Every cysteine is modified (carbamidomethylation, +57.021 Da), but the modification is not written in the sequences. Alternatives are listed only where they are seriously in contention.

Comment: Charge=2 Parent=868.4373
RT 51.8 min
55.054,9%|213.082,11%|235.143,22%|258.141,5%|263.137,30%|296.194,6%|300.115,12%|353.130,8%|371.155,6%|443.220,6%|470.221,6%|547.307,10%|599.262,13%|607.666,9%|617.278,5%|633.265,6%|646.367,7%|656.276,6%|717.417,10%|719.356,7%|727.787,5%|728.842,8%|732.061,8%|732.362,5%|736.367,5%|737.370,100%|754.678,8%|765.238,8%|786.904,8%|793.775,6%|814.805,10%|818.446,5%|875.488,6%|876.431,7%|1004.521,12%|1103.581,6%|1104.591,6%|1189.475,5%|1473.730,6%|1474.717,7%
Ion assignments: 547.307 (y5+), 646.367 (y6+), 717.417 (y7+), 818.446 (y8+), 875.488 (y9+), 1004.521 (y10+), 1103.581 (y11+), 1473.730 (y15+), 737.370 (y15++), 786.904 (y16++), 263.137 (b2+), 732.362 (b7+), 258.141 (y2-H2O+), 235.143 (a2+), 300.115 (int. PDS), 371.155 (int. PDSA), 470.221 (int. PDSAV), 599.262 (int. PDSAVE), 1104.591 (y11+ isotope)
Putative IDs: {"YVPDSAVEGTAVVTAEK": "secure"}
Formula: C76H122N18O28; Theoretical neutral mass: 1734.8676 Da; Matched intensity: 65%; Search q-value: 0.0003; Residues whose order the peaks leave open: P3-A6, V13-K17

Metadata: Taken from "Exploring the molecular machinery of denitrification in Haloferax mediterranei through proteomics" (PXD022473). Biological source: Haloferax mediterranei ATCC 33500. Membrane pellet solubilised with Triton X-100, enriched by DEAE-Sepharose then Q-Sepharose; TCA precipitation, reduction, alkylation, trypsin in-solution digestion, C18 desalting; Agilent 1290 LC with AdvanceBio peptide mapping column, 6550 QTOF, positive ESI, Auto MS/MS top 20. Experimental condition: strain: R-4 (ATCC 33500); material: membrane fraction (detergent micelles); genotype: wild type; treatment: anaerobic with 50 mM nitrate (denitrifying); time: 6 days anaerobic incubation; medium: 20% salt water with 0.5% yeast extract; extract: Triton X-100 solubilised membrane proteins; method: reversed-phase peptide LC, positive ESI QTOF, Auto MS/MS. Proteins were digested with trypsin. Fragmentation used: CID.